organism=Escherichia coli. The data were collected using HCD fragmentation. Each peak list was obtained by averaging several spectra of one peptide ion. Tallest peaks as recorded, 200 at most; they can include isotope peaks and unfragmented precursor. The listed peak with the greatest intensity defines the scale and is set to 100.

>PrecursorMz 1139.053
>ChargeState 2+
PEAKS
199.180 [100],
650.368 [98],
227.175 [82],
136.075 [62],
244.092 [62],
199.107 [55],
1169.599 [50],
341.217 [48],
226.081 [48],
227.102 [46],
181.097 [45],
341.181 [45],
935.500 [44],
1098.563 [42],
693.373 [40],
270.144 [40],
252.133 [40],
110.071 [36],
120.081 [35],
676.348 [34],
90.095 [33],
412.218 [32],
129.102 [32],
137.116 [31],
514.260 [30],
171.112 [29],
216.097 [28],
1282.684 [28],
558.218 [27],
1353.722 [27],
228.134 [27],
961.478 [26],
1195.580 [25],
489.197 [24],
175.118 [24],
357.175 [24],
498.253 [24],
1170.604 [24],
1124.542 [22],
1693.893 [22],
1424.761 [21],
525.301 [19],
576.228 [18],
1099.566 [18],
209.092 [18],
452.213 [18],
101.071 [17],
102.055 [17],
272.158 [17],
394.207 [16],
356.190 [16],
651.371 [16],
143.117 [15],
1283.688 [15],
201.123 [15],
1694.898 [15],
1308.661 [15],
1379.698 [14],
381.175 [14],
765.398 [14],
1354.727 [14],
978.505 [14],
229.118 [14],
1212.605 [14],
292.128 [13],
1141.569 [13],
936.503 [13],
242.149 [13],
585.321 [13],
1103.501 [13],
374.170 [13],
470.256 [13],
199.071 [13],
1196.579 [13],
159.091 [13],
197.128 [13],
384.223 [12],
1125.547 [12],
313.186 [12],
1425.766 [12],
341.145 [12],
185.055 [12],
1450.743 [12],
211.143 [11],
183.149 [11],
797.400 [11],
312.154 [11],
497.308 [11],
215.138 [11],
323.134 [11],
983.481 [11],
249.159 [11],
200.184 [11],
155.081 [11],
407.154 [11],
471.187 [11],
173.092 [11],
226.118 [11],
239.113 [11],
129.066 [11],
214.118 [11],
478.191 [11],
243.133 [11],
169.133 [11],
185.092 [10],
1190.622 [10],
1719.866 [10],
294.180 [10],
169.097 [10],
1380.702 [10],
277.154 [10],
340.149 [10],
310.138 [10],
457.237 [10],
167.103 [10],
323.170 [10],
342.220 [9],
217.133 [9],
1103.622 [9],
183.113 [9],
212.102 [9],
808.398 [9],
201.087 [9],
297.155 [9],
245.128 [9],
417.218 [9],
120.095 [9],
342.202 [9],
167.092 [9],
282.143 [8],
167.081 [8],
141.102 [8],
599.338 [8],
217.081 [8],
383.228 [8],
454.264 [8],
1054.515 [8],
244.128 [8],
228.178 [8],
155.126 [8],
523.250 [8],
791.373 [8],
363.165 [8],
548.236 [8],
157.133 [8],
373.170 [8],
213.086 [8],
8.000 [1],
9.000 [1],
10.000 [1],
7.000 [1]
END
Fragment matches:
  548.236 y5
  227.175 b2 +II
  341.217 b3 +N
  514.260 b4 +E[Carboxy]
  765.398 b7-H2O
  1424.761 b14-H2O
  935.500 b18-H2O²⁺
  199.180 a2
  136.075 Imm-Y
  200.184 a2 iso1
  228.178 b2 iso1
  342.220 b3 iso1
  1425.766 b14-H2O iso1
Possible identities: {"IINE[Carboxy]PTAAALAYGLDK[Carboxy]GTGNR[Carboxy]": 0.60, "anything else": 0.40}